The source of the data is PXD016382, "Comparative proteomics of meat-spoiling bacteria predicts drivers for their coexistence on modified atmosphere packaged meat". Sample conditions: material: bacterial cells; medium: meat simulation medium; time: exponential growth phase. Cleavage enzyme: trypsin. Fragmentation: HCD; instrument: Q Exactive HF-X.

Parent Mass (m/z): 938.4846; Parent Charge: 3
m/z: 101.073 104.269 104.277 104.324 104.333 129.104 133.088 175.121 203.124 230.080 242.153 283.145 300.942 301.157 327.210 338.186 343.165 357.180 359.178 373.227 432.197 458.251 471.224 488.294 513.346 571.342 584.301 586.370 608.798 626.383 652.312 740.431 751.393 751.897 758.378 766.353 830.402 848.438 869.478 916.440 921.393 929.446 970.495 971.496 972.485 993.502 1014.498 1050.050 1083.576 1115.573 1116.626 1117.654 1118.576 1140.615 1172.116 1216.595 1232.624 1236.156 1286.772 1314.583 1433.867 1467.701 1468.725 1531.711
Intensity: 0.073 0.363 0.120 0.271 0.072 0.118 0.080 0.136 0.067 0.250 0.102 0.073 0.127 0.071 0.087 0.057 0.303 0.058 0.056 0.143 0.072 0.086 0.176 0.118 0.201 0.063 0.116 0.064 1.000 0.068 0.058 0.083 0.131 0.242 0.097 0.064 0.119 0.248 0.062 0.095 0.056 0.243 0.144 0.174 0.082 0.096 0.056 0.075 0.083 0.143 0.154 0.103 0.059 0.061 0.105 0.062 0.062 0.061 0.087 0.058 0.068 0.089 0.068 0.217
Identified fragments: 101.07 [imm Q], 175.12 [y1], 230.08 [b2], 338.19 [y2], 343.17 [b3], 357.18 [internal-DLQ], 359.18 [internal-MIN], 458.25 [internal-MINV], 471.22 [b4], 584.30 [b5], 652.31 [y5], 751.39 [y6], 766.35 [y12^2], 830.40 [y13^2], 848.44 [y7], 993.50 [y16^2], 1050.05 [y17^2], 1083.58 [y18-64^2], 1115.57 [y18^2], 1172.12 [y19^2], 1236.16 [y20^2], 1467.70 [y12-64], 1531.71 [y12]
Peptide: NDLQIMINVLKPEYFM(ox)PVQGEYR, probability 0.99
Modified residues: oxidation on M16; Formula: C127H197N31O37S2; Bonds covered: 13 of 22; Order not fixed by the main ion series: N1-D2, N8-L10, P12-M16, Q19-E21